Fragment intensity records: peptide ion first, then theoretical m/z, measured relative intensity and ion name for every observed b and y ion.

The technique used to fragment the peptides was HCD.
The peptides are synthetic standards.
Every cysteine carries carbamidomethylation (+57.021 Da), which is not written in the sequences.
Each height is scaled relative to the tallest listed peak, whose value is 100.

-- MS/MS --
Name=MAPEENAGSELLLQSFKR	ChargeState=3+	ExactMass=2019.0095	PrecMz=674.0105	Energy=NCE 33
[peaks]
> 175.119 (31.0) <y1>
> 203.085 (20.0) <b2>
> 269.161 (3.0) <y4++>
> 303.214 (8.0) <y2>
> 333.190 (5.0) <y5++>
> 389.732 (15.0) <y6++>
> 446.274 (11.0) <y7++>
> 450.282 (12.0) <y3>
> 502.816 (6.0) <y8++>
> 537.314 (55.0) <y4>
> 567.338 (3.0) <y9++>
> 610.854 (4.0) <y10++>
> 639.364 (20.0) <y11++>
> 665.373 (91.0) <y5>
> 674.883 (15.0) <y12++>
> 731.904 (18.0) <y13++>
> 778.457 (100.0) <y6>
> 796.426 (33.0) <y14++>
> 860.947 (28.0) <y15++>
> 891.541 (54.0) <y7>
> 909.473 (38.0) <y16++>
> 944.992 (3.0) <y17++>
> 1004.625 (23.0) <y8>
> 1133.668 (11.0) <y9>
> 1220.700 (11.0) <y10>
> 1277.721 (24.0) <y11>
> 1348.758 (8.0) <y12>
> 1462.801 (5.0) <y13>
> 1591.844 (4.0) <y14>

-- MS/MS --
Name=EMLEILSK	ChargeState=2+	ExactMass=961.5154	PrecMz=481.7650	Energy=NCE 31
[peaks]
> 147.113 (28.0) <y1>
> 234.145 (69.0) <y2>
> 261.090 (17.0) <b2>
> 347.229 (66.0) <y3>
> 351.723 (15.0) <y6++>
> 374.174 (5.0) <b3>
> 460.313 (78.0) <y4>
> 503.217 (1.0) <b4>
> 589.356 (88.0) <y5>
> 616.301 (7.0) <b5>
> 702.440 (100.0) <y6>
> 833.480 (6.0) <y7>

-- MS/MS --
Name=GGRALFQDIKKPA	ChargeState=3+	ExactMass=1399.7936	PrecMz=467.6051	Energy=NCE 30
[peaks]
> 187.108 (81.0) <y2>
> 228.140 (6.0) <b5++>
> 271.151 (7.0) <b3>
> 278.694 (81.0) <y5++>
> 301.674 (21.0) <b6++>
> 315.203 (36.0) <y3>
> 336.208 (15.0) <y6++>
> 365.703 (11.0) <b7++>
> 400.237 (5.0) <y7++>
> 423.217 (16.0) <b8++>
> 443.298 (45.0) <y4>
> 455.272 (100.0) <b5>
> 473.771 (6.0) <y8++>
> 530.313 (8.0) <y9++>
> 543.806 (5.0) <b10++>
> 556.382 (13.0) <y5>
> 602.341 (76.0) <b6>
> 607.854 (25.0) <b11++>
> 671.409 (28.0) <y6>
> 730.399 (10.0) <b7>
> 799.467 (6.0) <y7>
> 845.426 (75.0) <b8>
> 958.510 (11.0) <b9>
> 1086.605 (6.0) <b10>

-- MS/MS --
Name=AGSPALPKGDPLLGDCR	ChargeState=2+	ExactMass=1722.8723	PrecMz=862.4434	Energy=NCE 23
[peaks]
> 335.150 (33.3) <y2>
> 497.272 (33.3) <b6>
> 754.898 (33.3) <y14++>
> 830.419 (100.0) <y7>
> 894.468 (50.0) <b10>
> 1227.615 (66.7) <y11>

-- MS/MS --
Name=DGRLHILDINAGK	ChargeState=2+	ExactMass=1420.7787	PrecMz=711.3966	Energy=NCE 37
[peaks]
> 147.113 (33.0) <y1>
> 204.134 (48.0) <y2>
> 275.171 (42.0) <y3>
> 329.157 (14.0) <b3>
> 346.696 (17.0) <b6++>
> 389.214 (23.0) <y4>
> 403.238 (16.0) <b7++>
> 442.241 (7.0) <b4>
> 460.751 (100.0) <b8++>
> 502.298 (14.0) <y5>
> 517.293 (7.0) <b9++>
> 574.315 (17.0) <b10++>
> 579.300 (42.0) <b5>
> 617.325 (7.0) <y6>
> 653.883 (8.0) <y12++>
> 692.384 (22.0) <b6>
> 730.409 (5.0) <y7>
> 805.468 (29.0) <b7>
> 843.493 (4.0) <y8>
> 920.495 (98.0) <b8>
> 1033.579 (12.0) <b9>
> 1147.622 (16.0) <b10>
> 1218.659 (6.0) <b11>
> 1275.680 (6.0) <b12>

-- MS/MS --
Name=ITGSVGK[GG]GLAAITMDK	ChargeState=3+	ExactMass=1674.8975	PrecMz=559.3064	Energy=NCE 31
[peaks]
> 147.113 (40.0) <y1>
> 215.139 (59.0) <b2>
> 262.140 (28.0) <y2>
> 393.180 (30.0) <y3>
> 458.261 (8.0) <b5>
> 494.228 (77.0) <y4>
> 581.318 (16.0) <y10++>
> 607.312 (44.0) <y5>
> 609.829 (28.0) <y11++>
> 659.363 (30.0) <y12++>
> 678.349 (66.0) <y6>
> 702.879 (8.0) <y13++>
> 731.390 (40.0) <y14++>
> 749.386 (95.0) <y7>
> 757.420 (9.0) <b7>
> 781.914 (65.0) <y15++>
> 814.442 (17.0) <b8>
> 862.470 (20.0) <y8>
> 919.492 (100.0) <y9>
> 1069.600 (14.0) <b11>
> 1161.630 (11.0) <y10>
> 1218.651 (25.0) <y11>

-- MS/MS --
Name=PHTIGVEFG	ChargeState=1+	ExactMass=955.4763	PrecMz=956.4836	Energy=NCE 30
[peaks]
> 235.119 (100.0) <b2>
> 336.167 (37.0) <b3>
> 449.251 (8.0) <b4>
> 506.272 (22.0) <b5>
> 605.341 (22.0) <b6>
> 621.324 (4.0) <y6>
> 734.383 (22.0) <b7>
> 859.431 (11.0) <y8>
> 881.452 (11.0) <b8>

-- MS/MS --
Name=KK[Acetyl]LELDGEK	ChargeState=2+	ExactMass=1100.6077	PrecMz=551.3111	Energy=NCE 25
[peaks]
> 147.113 (38.0) <y1>
> 276.155 (4.0) <y2>
> 299.208 (32.0) <b2>
> 333.177 (75.0) <y3>
> 412.292 (6.0) <b3>
> 448.204 (4.0) <y4>
> 487.264 (19.0) <y8++>
> 541.334 (4.0) <b4>
> 561.288 (13.0) <y5>
> 654.419 (5.0) <b5>
> 690.330 (19.0) <y6>
> 769.445 (63.0) <b6>
> 803.415 (72.0) <y7>
> 826.467 (4.0) <b7>
> 955.509 (40.0) <b8>
> 973.520 (100.0) <y8>

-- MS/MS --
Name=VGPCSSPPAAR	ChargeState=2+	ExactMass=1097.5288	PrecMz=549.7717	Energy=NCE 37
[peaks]
> 157.097 (4.0) <b2>
> 175.119 (13.0) <y1>
> 246.156 (2.0) <y2>
> 254.150 (2.0) <b3>
> 256.153 (4.0) <y5++>
> 317.193 (2.0) <y3>
> 414.246 (13.0) <y4>
> 423.200 (5.0) <y8++>
> 471.727 (36.0) <y9++>
> 500.237 (4.0) <y10++>
> 511.299 (93.0) <y5>
> 598.331 (48.0) <y6>
> 685.363 (100.0) <y7>
> 845.393 (56.0) <y8>
> 942.446 (7.0) <y9>
> 999.468 (6.0) <y10>

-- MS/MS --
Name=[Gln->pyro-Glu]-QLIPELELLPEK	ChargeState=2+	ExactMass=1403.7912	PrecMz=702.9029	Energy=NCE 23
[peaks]
> 338.207 (3.0) <b3>
> 373.208 (13.0) <y3>
> 486.292 (3.0) <y4>
> 534.303 (100.0) <y9++>
> 564.303 (2.0) <b5>
> 590.845 (2.0) <y10++>
> 599.376 (2.0) <y5>
> 677.387 (1.0) <b6>
> 728.419 (3.0) <y6>
> 806.429 (2.0) <b7>
> 841.503 (3.0) <y7>
> 919.513 (2.0) <b8>
> 970.546 (1.0) <y8>
> 1067.598 (11.0) <y9>

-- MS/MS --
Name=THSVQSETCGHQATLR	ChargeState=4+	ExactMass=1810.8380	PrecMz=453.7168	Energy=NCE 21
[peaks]
> 175.119 (1.0) <y1>
> 239.114 (9.0) <b2>
> 277.140 (15.0) <b5++>
> 314.824 (2.0) <y8+++>
> 320.656 (6.0) <b6++>
> 326.146 (4.0) <b3>
> 348.507 (9.0) <y9+++>
> 363.206 (1.0) <y6++>
> 385.177 (1.0) <b7++>
> 391.717 (12.0) <y7++>
> 420.531 (3.0) <y11+++>
> 425.214 (23.0) <b4>
> 460.288 (1.0) <y4>
> 471.732 (29.0) <y8++>
> 522.256 (100.0) <y9++>
> 553.273 (15.0) <b5>
> 586.777 (18.0) <y10++>
> 588.346 (4.0) <y5>
> 630.294 (69.0) <y11++>
> 640.305 (9.0) <b6>
> 769.348 (3.0) <b7>
> 782.427 (4.0) <y7>